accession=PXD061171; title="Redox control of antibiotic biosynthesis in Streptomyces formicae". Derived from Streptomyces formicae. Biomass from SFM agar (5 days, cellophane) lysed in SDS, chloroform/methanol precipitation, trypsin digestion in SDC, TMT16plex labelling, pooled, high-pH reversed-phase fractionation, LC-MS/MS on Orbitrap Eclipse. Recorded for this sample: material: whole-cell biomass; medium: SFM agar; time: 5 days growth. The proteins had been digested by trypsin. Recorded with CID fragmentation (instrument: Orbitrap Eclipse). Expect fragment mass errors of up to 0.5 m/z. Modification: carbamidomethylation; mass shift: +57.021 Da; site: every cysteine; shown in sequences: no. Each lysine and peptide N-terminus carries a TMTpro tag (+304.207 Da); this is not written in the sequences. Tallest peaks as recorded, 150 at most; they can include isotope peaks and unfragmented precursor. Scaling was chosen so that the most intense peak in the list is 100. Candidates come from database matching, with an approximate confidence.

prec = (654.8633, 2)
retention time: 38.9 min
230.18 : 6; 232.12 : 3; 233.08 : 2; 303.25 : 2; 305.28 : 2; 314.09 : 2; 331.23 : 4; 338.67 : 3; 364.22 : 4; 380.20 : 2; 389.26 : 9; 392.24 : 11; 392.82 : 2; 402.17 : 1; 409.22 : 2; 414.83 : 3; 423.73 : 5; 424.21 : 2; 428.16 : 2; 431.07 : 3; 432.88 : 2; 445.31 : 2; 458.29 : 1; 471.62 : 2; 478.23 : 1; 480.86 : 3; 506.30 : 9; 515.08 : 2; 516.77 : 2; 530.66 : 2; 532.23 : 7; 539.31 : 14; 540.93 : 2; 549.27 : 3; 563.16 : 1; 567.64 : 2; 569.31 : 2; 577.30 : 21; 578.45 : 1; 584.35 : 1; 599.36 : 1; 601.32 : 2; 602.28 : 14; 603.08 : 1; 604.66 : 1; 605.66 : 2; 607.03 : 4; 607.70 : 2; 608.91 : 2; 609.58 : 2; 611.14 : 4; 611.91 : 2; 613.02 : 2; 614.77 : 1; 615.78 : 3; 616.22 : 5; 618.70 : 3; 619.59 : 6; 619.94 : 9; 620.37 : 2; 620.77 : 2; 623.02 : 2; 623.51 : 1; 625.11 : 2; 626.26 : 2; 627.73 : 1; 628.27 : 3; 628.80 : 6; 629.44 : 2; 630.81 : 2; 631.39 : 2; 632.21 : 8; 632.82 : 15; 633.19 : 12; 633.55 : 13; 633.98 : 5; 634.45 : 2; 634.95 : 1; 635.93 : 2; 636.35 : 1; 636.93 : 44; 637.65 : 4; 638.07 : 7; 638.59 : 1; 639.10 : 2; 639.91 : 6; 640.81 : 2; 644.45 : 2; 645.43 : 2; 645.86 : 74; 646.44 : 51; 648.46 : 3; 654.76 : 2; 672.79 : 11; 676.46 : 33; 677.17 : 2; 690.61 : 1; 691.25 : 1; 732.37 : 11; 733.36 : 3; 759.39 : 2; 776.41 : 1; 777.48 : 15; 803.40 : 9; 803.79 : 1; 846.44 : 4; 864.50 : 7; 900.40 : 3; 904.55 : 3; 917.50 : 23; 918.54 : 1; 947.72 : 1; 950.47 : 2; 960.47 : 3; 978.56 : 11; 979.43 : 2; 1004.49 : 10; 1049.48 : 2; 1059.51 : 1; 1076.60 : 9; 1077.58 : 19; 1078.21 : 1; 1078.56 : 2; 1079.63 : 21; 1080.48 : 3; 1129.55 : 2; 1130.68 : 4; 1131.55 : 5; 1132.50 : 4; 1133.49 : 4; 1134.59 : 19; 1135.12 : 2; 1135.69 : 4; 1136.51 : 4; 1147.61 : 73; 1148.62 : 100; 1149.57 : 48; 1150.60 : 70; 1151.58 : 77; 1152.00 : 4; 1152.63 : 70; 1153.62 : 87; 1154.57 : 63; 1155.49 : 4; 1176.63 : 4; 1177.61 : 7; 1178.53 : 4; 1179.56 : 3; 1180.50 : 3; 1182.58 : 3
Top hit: SNAVTSNVGR
Probability correct: 99%
Other contenders: none in contention
PTMs: only the fixed ones; Elemental formula: C47[13C]7H94N16[15N]2O19; Monoisotopic mass: 1307.7118 Da; Precursor error: +0.2 ppm; Explained intensity: 22%; Cleavages seen: 9 of 9; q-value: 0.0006; Organism: Streptomyces formicae; Specificity: one end was not made by the enzyme
Ion assignments: precursor-H2O++ (645.86) | b_4 (676.46) | y_9 (917.50) | b_3 (577.30) | b_8 (1077.58) | b_9 (1134.59) | b_5 (777.48) | y_6 (633.19) | b_1 (392.24) | y_7 (732.37) | b_7 (978.56) | b_2 (506.30) | y_8 (803.40) | y_5 (532.23) | b_6 (864.50) | b_6-H2O (846.44) | a_1 (364.22) | y_3 (331.23) | b_7-H2O (960.47) | y_2 (232.12) | a_4 (648.46) | y_7 isotope (733.36) | a_3 (549.27) | b_7 isotope (979.43) | y_9 isotope (918.54) | b_3 isotope (578.45)